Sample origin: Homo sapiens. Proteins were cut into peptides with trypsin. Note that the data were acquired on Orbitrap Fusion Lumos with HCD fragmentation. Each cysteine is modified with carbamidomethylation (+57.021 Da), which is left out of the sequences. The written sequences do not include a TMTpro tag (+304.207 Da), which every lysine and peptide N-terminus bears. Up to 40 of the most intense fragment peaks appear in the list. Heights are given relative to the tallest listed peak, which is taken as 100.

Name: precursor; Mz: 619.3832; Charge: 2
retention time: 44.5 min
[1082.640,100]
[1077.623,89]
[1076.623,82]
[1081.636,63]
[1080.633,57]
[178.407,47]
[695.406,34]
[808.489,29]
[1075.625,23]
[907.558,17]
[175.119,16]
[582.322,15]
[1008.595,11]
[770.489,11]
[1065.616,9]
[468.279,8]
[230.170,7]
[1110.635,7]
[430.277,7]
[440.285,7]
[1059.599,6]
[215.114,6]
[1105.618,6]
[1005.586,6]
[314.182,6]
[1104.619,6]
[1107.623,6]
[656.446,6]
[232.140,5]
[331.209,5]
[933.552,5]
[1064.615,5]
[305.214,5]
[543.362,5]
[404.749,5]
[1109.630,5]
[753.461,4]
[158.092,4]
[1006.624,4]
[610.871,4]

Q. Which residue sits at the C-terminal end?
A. Arginine (R)

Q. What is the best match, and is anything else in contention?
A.
1. YNLIVVGR (very strong, 99%)

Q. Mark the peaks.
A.
ion	m/z
y1-NH3+	158.092
y1+	175.119
y2-NH3+	215.114
y2+	232.140
intact tag	305.214
y3-NH3+	314.182
y3+	331.209
y4+	430.277
a1+	440.285
b1+	468.279
y5+	543.362
b2+	582.322
prec-NH3++	610.871
y6+	656.446
b3+	695.406
y7-NH3+	753.461
y7+	770.489
b4+	808.489
b5+	907.558
b6+	1006.624

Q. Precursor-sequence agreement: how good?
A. The mass error is +0.3 ppm, as the calculated m/z is 619.3830.

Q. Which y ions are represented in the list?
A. y1, y2, y3, y4, y5, y6 and y7.

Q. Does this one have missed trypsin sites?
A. There are none.

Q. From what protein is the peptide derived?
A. DNA damage-binding protein 2 (DDB2, Q92466), residues 348 to 355.